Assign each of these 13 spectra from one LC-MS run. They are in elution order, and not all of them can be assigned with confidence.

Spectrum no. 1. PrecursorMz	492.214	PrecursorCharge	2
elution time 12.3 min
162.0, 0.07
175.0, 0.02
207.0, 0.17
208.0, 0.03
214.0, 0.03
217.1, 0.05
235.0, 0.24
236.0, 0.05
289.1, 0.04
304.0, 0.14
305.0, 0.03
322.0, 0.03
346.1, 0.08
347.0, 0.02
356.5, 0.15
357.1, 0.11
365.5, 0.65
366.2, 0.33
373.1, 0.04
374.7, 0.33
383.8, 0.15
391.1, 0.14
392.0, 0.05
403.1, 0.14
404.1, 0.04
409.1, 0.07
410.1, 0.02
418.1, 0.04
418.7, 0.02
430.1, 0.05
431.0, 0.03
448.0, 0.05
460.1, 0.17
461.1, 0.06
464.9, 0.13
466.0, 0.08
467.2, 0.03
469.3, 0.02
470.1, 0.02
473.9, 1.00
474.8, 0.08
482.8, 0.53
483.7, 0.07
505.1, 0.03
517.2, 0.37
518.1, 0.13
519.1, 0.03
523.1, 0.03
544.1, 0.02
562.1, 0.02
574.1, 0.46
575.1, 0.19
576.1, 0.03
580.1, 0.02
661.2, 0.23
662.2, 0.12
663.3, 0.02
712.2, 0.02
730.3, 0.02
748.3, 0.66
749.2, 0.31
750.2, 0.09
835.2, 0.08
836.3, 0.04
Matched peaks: y1 (175.0), y3 (289.1), y4 (346.1), y5 (403.1), y6 (460.1), y7 (517.2), y8 (574.1), y9 (661.2), y10 (748.3), y10^2 (374.7), y11 (835.2), y11^2 (418.1), b2 (235.0), b3 (322.0), b4 (409.1), b6 (523.1), b7 (580.1), y2-H2O (214.0), y10-H2O (730.3), b2-H2O (217.1), b3-H2O (304.0), b4-H2O (391.1), b5-H2O (448.0), b6-H2O (505.1), b7-H2O (562.1), a2 (207.0), prec-H2O^2 (482.8), y5+i (404.1), b4+i (410.1), y6+i (461.1), y7+i (518.1), y8+i (575.1), y9+i (662.2), y10+i (749.2), y11+i (836.3)
Possible peptides:
* FSSSGGGGGGGR picked at isotope +1 [0.90]
PTMs: none; Theoretical neutral mass: 981.4264 Da

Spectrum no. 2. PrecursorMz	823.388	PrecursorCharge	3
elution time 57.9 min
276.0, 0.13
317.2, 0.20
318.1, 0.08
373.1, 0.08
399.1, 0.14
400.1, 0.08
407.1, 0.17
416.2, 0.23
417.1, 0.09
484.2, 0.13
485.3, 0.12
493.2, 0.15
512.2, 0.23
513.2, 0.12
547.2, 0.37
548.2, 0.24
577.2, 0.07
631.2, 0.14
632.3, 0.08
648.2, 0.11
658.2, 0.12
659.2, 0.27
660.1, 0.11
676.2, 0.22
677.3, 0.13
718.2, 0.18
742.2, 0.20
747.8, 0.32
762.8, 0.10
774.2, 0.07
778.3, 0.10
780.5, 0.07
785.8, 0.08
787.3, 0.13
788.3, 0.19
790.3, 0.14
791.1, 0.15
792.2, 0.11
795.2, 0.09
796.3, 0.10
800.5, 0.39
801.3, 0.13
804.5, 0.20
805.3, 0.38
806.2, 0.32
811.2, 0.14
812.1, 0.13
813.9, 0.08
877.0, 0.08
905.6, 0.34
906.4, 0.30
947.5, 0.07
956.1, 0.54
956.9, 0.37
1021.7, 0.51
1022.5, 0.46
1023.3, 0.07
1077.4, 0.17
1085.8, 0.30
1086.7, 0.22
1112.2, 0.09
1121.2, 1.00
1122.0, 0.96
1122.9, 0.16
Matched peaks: y8^2 (493.2), y14^2 (877.0), y15^2 (905.6), y16^2 (956.1), y17^2 (1021.7), y18^2 (1085.8), y19^2 (1121.2), y19^3 (747.8), b6 (658.2), b14^2 (790.3)
Possible peptides:
* ILAQMTGTEYMQDPDEEALRR picked at isotope +1 [0.55]
* ILAQ[Deamidated]MTGTEYMQDPDEEALRR [0.20]
* ILAQMTGTEYMQ[Deamidated]DPDEEALRR [0.10]

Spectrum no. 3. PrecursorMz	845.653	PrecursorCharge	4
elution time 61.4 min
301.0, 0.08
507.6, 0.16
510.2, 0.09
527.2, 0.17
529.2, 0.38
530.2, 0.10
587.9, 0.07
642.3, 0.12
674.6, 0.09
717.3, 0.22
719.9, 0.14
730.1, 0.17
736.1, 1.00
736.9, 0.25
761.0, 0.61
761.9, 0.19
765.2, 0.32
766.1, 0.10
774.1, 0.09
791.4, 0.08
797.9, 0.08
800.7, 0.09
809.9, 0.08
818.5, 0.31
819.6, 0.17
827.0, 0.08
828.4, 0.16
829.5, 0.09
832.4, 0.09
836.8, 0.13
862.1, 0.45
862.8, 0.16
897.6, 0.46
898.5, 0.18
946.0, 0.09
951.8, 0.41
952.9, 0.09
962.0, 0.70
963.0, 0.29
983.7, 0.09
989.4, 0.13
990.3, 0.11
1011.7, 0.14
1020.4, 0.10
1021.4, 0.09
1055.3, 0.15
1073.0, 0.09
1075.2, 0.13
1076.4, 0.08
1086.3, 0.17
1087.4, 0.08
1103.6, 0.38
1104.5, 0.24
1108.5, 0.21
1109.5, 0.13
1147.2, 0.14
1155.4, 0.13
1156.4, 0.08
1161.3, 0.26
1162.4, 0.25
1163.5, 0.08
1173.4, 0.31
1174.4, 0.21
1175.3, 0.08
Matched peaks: y13^2 (761.0), y14^2 (818.5), y15^2 (862.1), y16^2 (897.6), y17^2 (962.0), y18^2 (1011.7), y19^2 (1055.3), y20^2 (1103.6), y21^2 (1147.2), y21^3 (765.2), y26^3 (951.8), b5 (527.2), b10 (1086.3), b11 (1173.4), b5-NH3 (510.2), b11-H2O (1155.4), y20^3 or b7-NH3 (736.1), b10+i (1087.4), b11-H2O+i (1156.4), b11+i (1174.4)
Possible peptides:
* IGELNPEDSMSPSVEASDPYADDPIRHPALR picked at isotope +1 [0.40]

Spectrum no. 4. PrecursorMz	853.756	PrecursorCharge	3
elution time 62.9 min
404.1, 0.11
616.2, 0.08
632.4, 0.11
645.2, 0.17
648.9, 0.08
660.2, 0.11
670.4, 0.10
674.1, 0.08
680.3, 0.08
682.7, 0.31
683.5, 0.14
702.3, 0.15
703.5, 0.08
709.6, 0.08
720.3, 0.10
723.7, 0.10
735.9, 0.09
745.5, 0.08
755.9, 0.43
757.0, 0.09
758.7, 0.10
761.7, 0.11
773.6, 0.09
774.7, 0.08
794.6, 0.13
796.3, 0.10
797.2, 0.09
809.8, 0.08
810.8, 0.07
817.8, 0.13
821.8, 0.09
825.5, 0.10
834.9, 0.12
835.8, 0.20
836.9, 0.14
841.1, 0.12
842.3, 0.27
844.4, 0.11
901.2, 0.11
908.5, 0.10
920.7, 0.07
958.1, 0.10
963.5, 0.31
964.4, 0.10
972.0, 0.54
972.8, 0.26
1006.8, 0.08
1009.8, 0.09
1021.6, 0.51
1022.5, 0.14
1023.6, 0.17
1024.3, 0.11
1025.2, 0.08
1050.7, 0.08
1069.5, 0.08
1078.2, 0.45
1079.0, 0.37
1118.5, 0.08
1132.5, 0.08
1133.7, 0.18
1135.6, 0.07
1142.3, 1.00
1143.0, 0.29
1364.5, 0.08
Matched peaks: y11^2 (674.1), y12^2 (702.3), y14^2 (794.6), y17^2 (972.0), y18^2 (1021.6), y19^2 (1078.2), y20^2 (1142.3), b3 (404.1), b5 (616.2), b14^2 or y13^2 (758.7)
Possible peptides:
* FQQLVQQVALGTMAHC[Carbamidomethyl]QNLTDR picked at isotope +1 [0.20]
* FQ[Deamidated]QLVQQVALGTMAHC[Carbamidomethyl]QNLTDR [0.15]
* FQQLVQQVALGTMAHC[Carbamidomethyl]QN[Deamidated]LTDR [0.10]
* FQQ[Deamidated]LVQQVALGTMAHC[Carbamidomethyl]QNLTDR [0.10]

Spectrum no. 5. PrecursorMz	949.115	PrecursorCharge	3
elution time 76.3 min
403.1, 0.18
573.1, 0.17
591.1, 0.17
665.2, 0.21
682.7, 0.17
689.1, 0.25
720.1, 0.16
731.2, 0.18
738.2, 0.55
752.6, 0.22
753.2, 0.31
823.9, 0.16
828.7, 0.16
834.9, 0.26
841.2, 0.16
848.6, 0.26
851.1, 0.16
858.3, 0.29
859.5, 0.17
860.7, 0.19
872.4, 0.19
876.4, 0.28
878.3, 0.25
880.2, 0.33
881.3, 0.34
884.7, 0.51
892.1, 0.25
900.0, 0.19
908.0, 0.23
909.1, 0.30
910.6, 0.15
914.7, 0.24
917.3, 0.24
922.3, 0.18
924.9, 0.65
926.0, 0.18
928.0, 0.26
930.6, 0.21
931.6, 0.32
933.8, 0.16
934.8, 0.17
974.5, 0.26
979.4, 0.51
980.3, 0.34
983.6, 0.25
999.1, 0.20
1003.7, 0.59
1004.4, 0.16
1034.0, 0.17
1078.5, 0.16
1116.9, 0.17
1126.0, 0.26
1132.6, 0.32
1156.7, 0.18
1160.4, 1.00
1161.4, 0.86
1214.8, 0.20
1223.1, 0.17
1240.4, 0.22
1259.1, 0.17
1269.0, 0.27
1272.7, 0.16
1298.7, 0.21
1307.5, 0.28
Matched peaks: y3 (403.1), y5 (665.2), y7 (880.2), y8 (979.4), y9 (1078.5), y16^2 (860.7), y17^2 (924.9), y20^2 (1132.6), b16^2 (884.7), b17^2 (933.8), b18^2 (983.6), b19^2 (1034.0), b7-H2O or y16-H2O^2 (851.1), y8+i (980.3)
Possible peptides:
* DSCYLTWKEPLDDGGSVVTNYVVER [0.90]
PTMs: none; Theoretical neutral mass: 2844.3276 Da

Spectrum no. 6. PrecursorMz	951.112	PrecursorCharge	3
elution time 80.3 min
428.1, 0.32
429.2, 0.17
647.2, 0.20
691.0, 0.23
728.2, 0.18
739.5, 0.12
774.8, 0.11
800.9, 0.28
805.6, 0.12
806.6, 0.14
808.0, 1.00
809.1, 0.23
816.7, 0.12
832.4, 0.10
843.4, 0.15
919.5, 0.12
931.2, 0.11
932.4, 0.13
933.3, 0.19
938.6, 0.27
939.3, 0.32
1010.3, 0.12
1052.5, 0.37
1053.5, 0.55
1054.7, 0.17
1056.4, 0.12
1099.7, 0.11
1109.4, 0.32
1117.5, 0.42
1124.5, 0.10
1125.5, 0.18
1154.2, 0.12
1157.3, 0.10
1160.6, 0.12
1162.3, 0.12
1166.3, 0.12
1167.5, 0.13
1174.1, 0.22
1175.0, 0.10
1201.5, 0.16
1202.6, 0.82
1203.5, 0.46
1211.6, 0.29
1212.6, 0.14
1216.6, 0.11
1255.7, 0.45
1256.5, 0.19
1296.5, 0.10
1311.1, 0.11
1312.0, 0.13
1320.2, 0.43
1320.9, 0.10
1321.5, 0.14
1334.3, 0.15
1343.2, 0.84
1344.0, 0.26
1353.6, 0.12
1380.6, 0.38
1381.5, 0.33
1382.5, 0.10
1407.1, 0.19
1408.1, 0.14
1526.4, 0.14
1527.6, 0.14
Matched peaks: none
Possible peptides: unidentified

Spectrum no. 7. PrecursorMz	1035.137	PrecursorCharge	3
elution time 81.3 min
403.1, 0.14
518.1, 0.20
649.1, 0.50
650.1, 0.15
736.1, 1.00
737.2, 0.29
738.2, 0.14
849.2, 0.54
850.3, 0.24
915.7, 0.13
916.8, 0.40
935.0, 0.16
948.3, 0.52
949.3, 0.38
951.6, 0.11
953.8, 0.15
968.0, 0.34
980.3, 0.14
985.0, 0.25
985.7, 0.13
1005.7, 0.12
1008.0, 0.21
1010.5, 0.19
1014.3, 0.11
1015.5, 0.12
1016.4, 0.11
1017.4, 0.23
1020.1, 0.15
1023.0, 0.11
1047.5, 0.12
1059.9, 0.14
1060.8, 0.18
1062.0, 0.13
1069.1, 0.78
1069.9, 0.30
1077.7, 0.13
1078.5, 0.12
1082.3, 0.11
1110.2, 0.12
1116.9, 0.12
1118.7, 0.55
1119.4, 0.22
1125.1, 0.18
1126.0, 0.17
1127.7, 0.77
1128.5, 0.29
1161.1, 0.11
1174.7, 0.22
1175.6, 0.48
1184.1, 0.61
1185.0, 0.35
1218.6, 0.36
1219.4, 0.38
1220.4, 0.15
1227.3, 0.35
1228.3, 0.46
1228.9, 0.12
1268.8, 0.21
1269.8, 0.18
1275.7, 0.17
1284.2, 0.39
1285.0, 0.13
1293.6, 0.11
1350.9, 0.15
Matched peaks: y3 (403.1), y4 (518.1), y5 (649.1), y6 (736.1), y7 (849.2), y8 (948.3), y9 (1047.5), y21^2 (1184.1), y23^2 (1284.2), b16^2 (935.0), b19^2 (1078.5), b22^2 (1228.3), b23^2 (1293.6), y18^2 or b18-H2O^2 (1020.1), y20^2 or b20^2 (1127.7), y5+i (650.1), y8+i (949.3)
Possible peptides:
* MIYEAELSQMQN[Deamidated]QVSDTSVVLSMDNNR [0.25]
* MIYEAELSQMQNQ[Deamidated]VSDTSVVLSMDNNR [0.20]
* MFFDAELSQMQTHVSDTSVVLSMDNNR picked at isotope +1 [0.20]
* MIYEAELSQMQ[Deamidated]NQVSDTSVVLSMDNNR [0.10]

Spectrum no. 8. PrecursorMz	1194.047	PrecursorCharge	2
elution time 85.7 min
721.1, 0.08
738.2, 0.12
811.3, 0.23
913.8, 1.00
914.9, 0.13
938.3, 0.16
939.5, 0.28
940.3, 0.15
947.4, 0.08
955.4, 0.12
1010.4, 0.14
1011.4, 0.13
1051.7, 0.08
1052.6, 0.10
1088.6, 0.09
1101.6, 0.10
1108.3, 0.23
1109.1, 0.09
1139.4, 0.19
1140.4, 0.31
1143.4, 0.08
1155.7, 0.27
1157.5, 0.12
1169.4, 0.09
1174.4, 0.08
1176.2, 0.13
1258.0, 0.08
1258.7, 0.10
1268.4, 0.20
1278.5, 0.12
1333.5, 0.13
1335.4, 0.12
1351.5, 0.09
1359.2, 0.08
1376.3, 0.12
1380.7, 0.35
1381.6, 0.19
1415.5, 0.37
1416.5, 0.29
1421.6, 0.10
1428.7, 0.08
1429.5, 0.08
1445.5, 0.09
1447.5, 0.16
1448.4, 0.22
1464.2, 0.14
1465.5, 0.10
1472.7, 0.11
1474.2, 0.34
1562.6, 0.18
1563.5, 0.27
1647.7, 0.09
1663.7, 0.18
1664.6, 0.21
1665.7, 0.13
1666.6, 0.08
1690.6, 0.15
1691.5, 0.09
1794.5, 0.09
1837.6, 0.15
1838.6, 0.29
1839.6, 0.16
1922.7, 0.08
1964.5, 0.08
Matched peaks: y7 (811.3), y8 (939.5), y9 (1010.4), y10 (1139.4), y11 (1268.4), y12 (1415.5), y13 (1562.6), y14 (1690.6), y15 (1837.6), b11 (1376.3), b12 (1447.5), y8+i (940.3), y12+i (1416.5), y14+i (1691.5)
Possible peptides:
* ENAAYFQFFEEAQSTEAYLK picked at isotope +1 [0.65]
* EN[Deamidated]AAYFQFFEEAQSTEAYLK [0.15]
* ENAAYFQ[Deamidated]FFEEAQSTEAYLK [0.05]

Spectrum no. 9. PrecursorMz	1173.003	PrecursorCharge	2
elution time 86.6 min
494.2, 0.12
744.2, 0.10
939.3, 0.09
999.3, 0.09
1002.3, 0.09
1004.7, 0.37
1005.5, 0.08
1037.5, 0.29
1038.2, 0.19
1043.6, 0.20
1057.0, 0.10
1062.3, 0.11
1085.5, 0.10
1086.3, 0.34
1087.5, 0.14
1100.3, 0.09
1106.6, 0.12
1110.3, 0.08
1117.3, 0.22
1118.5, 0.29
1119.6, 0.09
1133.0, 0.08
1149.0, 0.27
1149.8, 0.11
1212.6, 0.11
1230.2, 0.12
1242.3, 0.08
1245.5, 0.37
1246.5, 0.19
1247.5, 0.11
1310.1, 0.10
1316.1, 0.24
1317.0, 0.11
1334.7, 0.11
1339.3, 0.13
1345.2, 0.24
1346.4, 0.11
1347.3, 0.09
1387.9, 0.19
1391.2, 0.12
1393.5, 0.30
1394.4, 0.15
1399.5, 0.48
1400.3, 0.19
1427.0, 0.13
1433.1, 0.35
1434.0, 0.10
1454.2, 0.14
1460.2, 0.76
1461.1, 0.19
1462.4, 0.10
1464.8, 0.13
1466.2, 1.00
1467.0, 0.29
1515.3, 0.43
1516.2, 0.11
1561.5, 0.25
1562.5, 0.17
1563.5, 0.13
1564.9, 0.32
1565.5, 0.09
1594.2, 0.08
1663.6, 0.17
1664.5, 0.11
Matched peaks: y8 (939.3), y9 (1086.3), y14 (1663.6), b8 (999.3), b10-NH3 (1242.3), y9+i (1087.5), y14+i (1664.5)
Possible peptides:
* C[Carbamidomethyl]NEN[Deamidated]YTTDFIFNLYSEEGK [0.15]
* C[Carbamidomethyl]N[Deamidated]ENYTTDFIFNLYSEEGK [0.15]

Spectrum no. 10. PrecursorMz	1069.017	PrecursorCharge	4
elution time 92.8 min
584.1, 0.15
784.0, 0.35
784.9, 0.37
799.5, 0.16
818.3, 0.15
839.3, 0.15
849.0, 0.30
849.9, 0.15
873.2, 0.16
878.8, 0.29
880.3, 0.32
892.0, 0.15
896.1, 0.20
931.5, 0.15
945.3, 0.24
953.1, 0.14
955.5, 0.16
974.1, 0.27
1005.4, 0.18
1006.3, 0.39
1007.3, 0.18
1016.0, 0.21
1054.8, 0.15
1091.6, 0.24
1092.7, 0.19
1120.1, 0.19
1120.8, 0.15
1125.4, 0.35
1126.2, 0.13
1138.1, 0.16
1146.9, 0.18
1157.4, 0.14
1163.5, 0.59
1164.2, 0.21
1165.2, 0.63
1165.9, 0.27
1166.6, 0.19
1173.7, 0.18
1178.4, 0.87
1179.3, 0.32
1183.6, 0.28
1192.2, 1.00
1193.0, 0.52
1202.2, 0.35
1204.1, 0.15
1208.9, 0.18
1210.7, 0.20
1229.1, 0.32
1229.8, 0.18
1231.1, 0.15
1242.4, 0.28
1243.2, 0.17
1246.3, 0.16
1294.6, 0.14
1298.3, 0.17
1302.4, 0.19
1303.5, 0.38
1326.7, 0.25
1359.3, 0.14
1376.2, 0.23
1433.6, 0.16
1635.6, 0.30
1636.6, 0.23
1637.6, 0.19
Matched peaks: y7 (799.5), y18^2 (1006.3), y20^2 (1120.1), y21^2 (1163.5), y22^2 (1192.2), y24^2 (1298.3), y25^2 (1326.7), y26^2 (1376.2), b9 (931.5), b12 (1294.6), b17^2 (896.1), b19^2 (974.1), b24^2 (1246.3), b16^2 or y8-NH3 (839.3)
Possible peptides:
* ITAEEATKSSYLNIVGLVGSIDNDFC[Carbamidomethyl]GTDMTIGTDSALHR picked at isotope +1 [0.35]

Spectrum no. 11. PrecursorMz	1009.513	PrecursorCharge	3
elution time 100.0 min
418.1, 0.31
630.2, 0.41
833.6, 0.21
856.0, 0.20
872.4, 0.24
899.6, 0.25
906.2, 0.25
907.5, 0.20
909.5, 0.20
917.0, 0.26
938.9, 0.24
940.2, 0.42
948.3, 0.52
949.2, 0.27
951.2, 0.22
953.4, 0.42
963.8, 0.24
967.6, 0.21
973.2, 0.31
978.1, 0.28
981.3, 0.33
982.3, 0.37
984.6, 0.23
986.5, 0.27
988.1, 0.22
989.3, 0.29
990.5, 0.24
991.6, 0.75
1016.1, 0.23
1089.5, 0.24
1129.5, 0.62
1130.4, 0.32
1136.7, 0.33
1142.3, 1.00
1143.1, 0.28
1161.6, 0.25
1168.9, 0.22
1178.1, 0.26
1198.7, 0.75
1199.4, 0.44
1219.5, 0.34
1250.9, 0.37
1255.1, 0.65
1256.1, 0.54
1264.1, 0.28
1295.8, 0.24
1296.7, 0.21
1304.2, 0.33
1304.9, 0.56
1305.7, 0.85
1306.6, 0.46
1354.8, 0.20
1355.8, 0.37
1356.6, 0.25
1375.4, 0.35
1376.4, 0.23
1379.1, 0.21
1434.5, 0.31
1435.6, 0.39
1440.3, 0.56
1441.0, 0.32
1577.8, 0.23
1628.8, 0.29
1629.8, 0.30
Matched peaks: y5 (630.2), y10 (1250.9), b7 (909.5), b17^2 (953.4), b21^2 (1198.7), b22^2 (1255.1), b25^2 (1440.3)
Possible peptides:
* EYMVISWKPPLDDGGSEITNYIIEKK picked at isotope +1 [0.50]
* QFAPIHAEAPEFIEMSVEQEILVTGIK [0.15]

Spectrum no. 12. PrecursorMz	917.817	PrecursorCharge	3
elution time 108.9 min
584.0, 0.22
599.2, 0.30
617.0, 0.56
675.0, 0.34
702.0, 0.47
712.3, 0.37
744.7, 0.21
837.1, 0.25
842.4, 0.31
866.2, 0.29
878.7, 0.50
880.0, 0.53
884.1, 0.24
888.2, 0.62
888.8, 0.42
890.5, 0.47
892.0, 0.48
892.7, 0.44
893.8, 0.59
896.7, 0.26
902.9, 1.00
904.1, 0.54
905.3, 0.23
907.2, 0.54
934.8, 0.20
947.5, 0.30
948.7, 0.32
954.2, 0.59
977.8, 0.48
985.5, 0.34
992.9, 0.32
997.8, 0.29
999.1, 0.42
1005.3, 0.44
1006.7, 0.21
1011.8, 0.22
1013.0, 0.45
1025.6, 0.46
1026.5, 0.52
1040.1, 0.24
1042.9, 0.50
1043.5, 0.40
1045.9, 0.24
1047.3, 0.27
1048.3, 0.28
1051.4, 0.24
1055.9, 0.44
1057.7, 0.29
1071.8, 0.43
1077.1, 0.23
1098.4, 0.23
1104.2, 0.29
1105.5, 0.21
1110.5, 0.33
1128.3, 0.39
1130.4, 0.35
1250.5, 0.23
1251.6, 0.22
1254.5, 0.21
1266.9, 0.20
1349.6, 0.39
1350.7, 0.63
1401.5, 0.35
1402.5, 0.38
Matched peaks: none
Possible peptides: none found

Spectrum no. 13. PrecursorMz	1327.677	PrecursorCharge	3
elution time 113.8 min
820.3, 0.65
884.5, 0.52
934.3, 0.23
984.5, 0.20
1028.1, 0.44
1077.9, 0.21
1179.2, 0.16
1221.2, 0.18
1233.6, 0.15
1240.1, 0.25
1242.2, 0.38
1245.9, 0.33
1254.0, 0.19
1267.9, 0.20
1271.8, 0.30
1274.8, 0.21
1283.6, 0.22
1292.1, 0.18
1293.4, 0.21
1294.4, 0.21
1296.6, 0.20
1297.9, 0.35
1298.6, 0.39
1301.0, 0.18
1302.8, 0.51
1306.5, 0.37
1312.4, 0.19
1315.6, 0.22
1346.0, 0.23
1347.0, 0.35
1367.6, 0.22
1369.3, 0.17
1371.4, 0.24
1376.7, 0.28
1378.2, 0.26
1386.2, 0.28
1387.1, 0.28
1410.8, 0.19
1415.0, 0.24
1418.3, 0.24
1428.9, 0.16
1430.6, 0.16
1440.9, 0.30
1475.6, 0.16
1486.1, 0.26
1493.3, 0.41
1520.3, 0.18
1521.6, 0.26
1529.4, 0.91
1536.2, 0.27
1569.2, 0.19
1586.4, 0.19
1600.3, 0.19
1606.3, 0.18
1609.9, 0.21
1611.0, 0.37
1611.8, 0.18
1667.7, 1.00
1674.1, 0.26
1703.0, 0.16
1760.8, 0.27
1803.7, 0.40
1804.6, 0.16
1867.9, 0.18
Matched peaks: y16^2 (820.3), y17^2 (884.5), y18^2 (934.3), y19^2 (984.5), y20^2 (1028.1), y21^2 (1077.9), y24^2 (1242.2), y25^2 (1298.6), y29^2 (1529.4), y30^2 (1611.0), y31^2 (1667.7), y34^2 (1803.7), y35^2 (1867.9), y35^3 (1245.9), b12-H2O (1367.6), y33^2 or b32^2 (1760.8)
Possible peptides:
* VFQSNANYAENFIQ[Deamidated]SIVSTVEPALRQEATLVVGGDGR [0.75]

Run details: The digest was prepared with trypsin. Fragmentation used: CID. MS2 resolution: low (0.5 m/z tolerance).